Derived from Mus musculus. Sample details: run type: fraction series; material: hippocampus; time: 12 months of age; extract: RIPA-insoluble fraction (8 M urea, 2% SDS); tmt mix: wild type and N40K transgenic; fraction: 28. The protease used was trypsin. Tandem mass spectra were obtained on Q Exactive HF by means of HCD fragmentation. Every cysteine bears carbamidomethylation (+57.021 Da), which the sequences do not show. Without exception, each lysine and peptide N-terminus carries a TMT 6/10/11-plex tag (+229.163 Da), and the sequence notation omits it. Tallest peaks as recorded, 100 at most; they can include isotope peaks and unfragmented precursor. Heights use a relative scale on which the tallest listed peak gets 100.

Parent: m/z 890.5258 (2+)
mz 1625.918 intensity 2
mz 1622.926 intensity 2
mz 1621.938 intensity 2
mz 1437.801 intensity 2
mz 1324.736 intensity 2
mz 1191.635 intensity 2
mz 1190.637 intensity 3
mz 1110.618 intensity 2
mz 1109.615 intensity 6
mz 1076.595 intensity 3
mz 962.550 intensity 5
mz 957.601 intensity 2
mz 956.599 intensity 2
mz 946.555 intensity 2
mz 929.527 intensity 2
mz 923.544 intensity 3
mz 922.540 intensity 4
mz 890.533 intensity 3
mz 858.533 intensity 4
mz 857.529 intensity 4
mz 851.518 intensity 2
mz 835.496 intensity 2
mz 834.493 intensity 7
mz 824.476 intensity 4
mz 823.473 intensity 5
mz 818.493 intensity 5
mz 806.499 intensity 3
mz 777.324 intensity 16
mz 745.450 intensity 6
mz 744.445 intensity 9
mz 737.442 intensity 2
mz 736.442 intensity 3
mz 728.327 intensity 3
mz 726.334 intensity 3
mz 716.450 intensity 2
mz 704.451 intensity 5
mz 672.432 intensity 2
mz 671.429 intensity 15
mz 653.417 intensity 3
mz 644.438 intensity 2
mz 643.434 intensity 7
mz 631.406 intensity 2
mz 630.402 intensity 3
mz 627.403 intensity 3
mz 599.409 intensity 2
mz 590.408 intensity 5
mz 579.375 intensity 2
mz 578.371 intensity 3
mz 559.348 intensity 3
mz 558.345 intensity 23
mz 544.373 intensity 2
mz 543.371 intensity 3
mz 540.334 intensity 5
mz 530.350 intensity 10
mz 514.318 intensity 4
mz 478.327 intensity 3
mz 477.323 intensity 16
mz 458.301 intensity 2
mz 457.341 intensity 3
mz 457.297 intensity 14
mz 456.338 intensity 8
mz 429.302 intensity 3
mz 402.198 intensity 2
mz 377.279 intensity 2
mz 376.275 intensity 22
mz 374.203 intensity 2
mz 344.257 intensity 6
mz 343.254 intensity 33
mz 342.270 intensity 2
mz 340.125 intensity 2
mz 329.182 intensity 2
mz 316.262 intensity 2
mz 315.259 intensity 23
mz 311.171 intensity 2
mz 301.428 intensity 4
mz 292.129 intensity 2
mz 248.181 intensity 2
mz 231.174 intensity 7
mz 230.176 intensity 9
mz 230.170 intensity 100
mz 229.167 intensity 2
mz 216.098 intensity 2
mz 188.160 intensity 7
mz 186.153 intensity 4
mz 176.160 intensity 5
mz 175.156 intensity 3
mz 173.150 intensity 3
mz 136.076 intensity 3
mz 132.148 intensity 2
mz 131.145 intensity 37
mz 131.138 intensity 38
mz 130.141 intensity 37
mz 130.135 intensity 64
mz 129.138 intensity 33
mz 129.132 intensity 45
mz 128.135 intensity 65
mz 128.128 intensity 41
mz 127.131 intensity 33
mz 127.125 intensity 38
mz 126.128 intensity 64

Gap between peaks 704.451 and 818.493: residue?
A residue mass of 114.043, that of asparagine (N), matches the observed gap of 114.042.

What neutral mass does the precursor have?
1779.037 Da, from (m/z − 1.00728) × 2.

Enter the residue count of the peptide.
It has 11 residues.

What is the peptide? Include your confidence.
LNTIYQNNLTK, probability 99%

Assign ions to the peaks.
whole tag = 230.170 | tag reporter = 128.135 | tag reporter = 126.128 | tag reporter = 130.135 | tag reporter = 129.132 | tag reporter = 128.128 | tag reporter = 127.125 | tag reporter = 131.138 | tag reporter = 130.141 | tag reporter = 131.145 | tag reporter = 129.138 | tag reporter = 127.131 | b1 = 343.254 | b3 = 558.345 | a1 = 315.259 | y1 = 376.275 | y2 = 477.323 | b4 = 671.429 | b2 = 457.297 | a3 = 530.350 | whole tag iso1 = 231.174 | b5 = 834.493 | a4 = 643.434 | b1 iso1 = 344.257 | y7 = 1109.615 | y5 = 818.493 | y3 = 590.408 | b6 = 962.550 | y4 = 704.451 | b3-18 = 540.334 | b3 iso1 = 559.348 | imm Y = 136.076 | b4-18 = 653.417 | y2 iso1 = 478.327 | b8 = 1190.637 | b7 = 1076.595 | a2 = 429.302 | a5 = 806.499 | y6 = 946.555 | y6-17 = 929.527 | b4 iso1 = 672.432 | int. NT = 216.098 | a1 iso1 = 316.262 | b2 iso1 = 458.301 | y1 iso1 = 377.279 | y10 = 1437.801 | b5 iso1 = 835.496 | int. YQ = 292.129 | int. NTI-18 = 311.171 | int. NTI = 329.182 | b8 iso1 = 1191.635 | y7 iso1 = 1110.618 | tag reporter iso1 = 132.148 | a4 iso1 = 644.438
Another precursor seems to contribute: IISSNIVSGTTTK [z=2] - b2 = 456.338 | b3 = 543.371 | y3 = 578.371 | b4 = 630.402 | y5 = 736.442 | b5 = 744.445 | y6 = 823.473 | b6 = 857.529 | y7 = 922.540 | b7 = 956.599